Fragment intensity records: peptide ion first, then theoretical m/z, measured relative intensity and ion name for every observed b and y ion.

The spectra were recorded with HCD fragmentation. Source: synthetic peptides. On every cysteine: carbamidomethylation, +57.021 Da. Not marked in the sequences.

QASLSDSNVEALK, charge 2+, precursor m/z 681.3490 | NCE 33
[147.113, 23] (y1),[200.103, 36] (b2),[260.197, 18] (y2),[287.135, 14] (b3)
[331.234, 28] (y3),[400.219, 1] (b4),[460.277, 29] (y4),[559.345, 10] (y5)
[673.388, 9] (y6),[760.420, 32] (y7),[803.353, 1] (b8),[875.447, 41] (y8)
[962.479, 100] (y9),[1075.563, 18] (y10),[1162.595, 46] (y11),[1233.632, 9] (y12)

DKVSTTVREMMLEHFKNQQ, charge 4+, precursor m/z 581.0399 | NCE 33
[147.076, 100] (y1),[244.129, 53] (b2),[275.135, 4] (y2),[343.198, 27] (b3)
[389.178, 4] (y3),[401.204, 26] (y6^2+),[430.230, 2] (b4),[444.251, 1] (b8^2+)
[465.725, 3] (y7^2+),[508.772, 4] (b9^2+),[517.273, 13] (y4),[522.267, 4] (y8^2+)
[553.273, 7] (b14^3+),[563.945, 1] (y13^3+),[574.292, 6] (b10^2+),[631.310, 6] (y15^3+)
[632.325, 2] (b6),[639.813, 6] (b11^2+),[644.994, 3] (b16^3+),[660.321, 38] (y16^3+)
[664.341, 17] (y5),[683.008, 3] (b17^3+),[693.343, 39] (y17^3+),[696.355, 4] (b12^2+)
[725.694, 7] (b18^3+),[736.042, 3] (y18^3+),[760.876, 3] (b13^2+),[801.400, 8] (y6)
[829.405, 2] (b14^2+),[845.414, 4] (y13^2+),[902.940, 3] (b15^2+),[930.443, 2] (y7)
[946.461, 3] (y15^2+),[966.987, 5] (b16^2+),[989.977, 3] (y16^2+)

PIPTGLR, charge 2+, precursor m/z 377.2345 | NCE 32
[175.119, 9] (y1),[211.144, 7] (b2),[272.166, 11] (y5^2+),[288.203, 1] (y2)
[328.708, 1] (y6^2+),[345.224, 6] (y3),[446.272, 15] (y4),[543.325, 100] (y5)
[656.409, 3] (y6)

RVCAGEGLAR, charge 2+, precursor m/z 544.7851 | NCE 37
[175.119, 100] (y1),[246.156, 6] (y2),[256.177, 5] (b2),[272.637, 2] (b5^2+)
[337.158, 6] (b6^2+),[359.240, 2] (y3),[365.669, 8] (b7^2+),[416.207, 4] (b3)
[416.262, 47] (y4),[417.200, 2] (y8^2+),[422.211, 1] (b8^2+),[487.245, 8] (b4)
[544.266, 14] (b5),[602.326, 19] (y6),[730.330, 69] (b7),[833.393, 50] (y8)
[843.414, 42] (b8),[914.451, 29] (b9),[932.462, 44] (y9)